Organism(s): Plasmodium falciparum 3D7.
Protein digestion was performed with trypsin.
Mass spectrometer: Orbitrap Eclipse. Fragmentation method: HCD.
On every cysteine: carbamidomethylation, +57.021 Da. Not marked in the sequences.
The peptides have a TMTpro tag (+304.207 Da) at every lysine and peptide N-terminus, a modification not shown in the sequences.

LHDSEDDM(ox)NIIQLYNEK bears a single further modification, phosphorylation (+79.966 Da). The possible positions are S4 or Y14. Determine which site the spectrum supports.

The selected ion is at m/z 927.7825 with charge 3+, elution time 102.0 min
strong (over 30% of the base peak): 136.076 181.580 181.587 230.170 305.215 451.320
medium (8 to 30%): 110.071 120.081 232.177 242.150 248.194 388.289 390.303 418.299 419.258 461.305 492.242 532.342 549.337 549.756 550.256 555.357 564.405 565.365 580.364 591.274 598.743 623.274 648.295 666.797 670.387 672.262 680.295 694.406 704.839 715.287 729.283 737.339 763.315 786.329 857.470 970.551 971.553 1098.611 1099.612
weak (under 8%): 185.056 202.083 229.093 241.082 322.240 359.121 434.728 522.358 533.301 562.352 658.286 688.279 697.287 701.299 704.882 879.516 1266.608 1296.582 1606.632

The modification sits at S4, so the peptide is LHDS(ph)EDDM(ox)NIIQLYNEK. It is S4, and not Y14, that fits b7++ at 598.743, b9++ at 729.283 and y4 at 857.470.

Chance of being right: 99%
Explained peaks: 451.320 [y1 +K], 580.364 [y2 +E], 694.406 [y3 +N], 857.470 [y4 +Y], 970.551 [y5 +L], 1098.611 [y6 +Q], 418.299 [b1 +L], 555.357 [b2 +H], 670.387 [b3 +D], 598.743 [b7++], 672.262 [b8++ +M(ox)], 729.283 [b9++ +N], 562.352 [y2-H2O], 434.728 [b5-H3PO4++], 492.242 [b6-H3PO4++], 549.756 [b7-H3PO4++], 623.274 [b8-H3PO4++], 680.295 [b9-H3PO4++], 390.303 [a1], 242.150 [IQ internal], 110.071 [H immonium], 136.076 [Y immonium], 305.215 [cleaved tag], 550.256 [b7-H3PO4++ isotope], 971.553 [y5 isotope], 1099.612 [y6 isotope]